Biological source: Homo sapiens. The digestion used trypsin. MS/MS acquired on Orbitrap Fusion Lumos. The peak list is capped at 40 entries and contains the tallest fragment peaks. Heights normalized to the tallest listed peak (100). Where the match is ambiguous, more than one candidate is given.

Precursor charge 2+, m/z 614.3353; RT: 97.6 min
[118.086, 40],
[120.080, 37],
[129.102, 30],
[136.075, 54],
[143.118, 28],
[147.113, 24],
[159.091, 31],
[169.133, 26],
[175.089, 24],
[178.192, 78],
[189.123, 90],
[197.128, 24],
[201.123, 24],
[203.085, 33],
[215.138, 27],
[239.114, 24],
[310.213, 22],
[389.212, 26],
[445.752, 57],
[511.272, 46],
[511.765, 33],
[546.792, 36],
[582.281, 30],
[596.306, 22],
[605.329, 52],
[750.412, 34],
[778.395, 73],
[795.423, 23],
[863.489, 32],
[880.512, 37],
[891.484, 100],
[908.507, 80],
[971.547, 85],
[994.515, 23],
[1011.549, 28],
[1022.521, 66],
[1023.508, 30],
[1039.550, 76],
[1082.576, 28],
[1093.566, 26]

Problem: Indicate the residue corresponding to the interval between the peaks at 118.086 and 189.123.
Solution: Gap 71.037: alanine (A), residue mass 71.037.

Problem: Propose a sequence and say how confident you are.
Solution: QQWRPVLMAV
Confidence: confident, 99%

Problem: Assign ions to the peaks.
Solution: 118.086 y(1) | 189.123 y(2) | 971.547 y(8) | 795.423 b(6) | 908.507 b(7) | 1039.550 b(8) | 1082.576 y(9)-NH3 | 239.114 b(2)-H2O | 582.281 b(4)-NH3 | 778.395 b(6)-NH3 | 389.212 b(6)-H2O++ | 891.484 b(7)-NH3 | 445.752 b(7)-H2O++ | 1022.521 b(8)-NH3 | 511.272 b(8)-H2O++ | 511.765 b(8)-NH3++ | 1093.566 b(9)-NH3 | 546.792 b(9)-H2O++ | 880.512 a(7) | 1011.549 a(8) | 605.329 precursor-H2O++ | 169.133 internal-PV-CO | 175.089 internal-MA-CO | 197.128 internal-PV | 203.085 internal-MA | 310.213 internal-PVL | 159.091 Imm-W

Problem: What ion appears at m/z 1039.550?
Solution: m/z 1039.550 is labelled b(8), which refers to the first 8 residues (QQWRPVLM), charge 1+.

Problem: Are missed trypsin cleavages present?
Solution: It has none.

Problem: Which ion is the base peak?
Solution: The peak at m/z 891.484 belongs to b(7)-NH3, i.e. the first 7 residues (QQWRPVL), charge 1+ after loss of ammonia.